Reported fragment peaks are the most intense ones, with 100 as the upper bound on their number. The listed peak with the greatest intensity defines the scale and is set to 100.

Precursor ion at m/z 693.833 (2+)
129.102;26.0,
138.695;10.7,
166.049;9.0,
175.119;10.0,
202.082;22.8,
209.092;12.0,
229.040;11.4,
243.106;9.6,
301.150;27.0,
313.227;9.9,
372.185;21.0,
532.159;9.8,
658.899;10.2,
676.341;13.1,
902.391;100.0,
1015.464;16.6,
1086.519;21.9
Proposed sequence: SNVALPANSEDGGR (0.90)
Theoretical neutral mass: 1385.6535 Da
Backbone bonds with an ion: 5 of 13
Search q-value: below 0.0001
Observed mass: 1385.651 Da
Fragment matches:
y1	175.119
y9	902.391
y10	1015.464
y11	1086.519
b2	202.082
b3	301.150
b4	372.185

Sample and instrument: Taxonomy: Homo sapiens. Sample conditions: material: frontal cortex; clinical group: Alzheimer's disease. The enzyme used for digestion was trypsin. Acquisition details: instrument Orbitrap Eclipse, fragmentation HCD.